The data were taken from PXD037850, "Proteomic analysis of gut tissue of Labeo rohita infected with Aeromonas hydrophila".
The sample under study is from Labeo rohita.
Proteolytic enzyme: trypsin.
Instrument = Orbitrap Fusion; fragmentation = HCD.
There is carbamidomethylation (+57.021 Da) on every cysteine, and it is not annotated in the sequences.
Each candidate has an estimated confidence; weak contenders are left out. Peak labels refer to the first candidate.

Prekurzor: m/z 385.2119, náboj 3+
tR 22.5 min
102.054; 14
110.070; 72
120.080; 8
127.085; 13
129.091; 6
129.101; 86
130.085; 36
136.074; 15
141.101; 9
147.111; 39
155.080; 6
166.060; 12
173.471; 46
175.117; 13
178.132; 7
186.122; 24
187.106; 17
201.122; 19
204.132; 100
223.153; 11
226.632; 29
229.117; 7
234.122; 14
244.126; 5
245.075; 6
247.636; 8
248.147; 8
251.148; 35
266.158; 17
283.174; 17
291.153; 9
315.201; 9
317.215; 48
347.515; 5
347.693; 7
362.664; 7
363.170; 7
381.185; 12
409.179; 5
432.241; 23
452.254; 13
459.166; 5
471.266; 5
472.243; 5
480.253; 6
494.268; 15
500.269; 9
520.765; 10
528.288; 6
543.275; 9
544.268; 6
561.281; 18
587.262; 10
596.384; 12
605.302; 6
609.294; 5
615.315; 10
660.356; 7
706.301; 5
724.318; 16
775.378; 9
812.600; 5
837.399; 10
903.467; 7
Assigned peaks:
102.054  Imm-E
110.070  Imm-H
129.101  y1-H2O
130.085  y1-NH3
147.111  y1
186.122  y2-H2O
187.106  y2-NH3
201.122  int VE-CO
204.132  y2
223.153  a2
229.117  int VE
244.126  int KD
245.075  int ED
247.636  b4++
251.148  b2
266.158  int HK
317.215  y3
347.515  y9+++
381.185  int HKD
432.241  y4
459.166  int DVED
480.253  int HKDV
494.268  b4
520.765  y9++
543.275  y5-H2O
561.281  y5
660.356  y6
775.378  y7
837.399  b7
903.467  y8
Best match: LHKDVEDLGK
P(correct): 0.99
Precursor error: -0.0 ppm; Explained intensity: 65%; Bond coverage: 9 of 9; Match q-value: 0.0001; Precursor neutral mass: 1152.614 Da; Order not fixed by the main ion series: none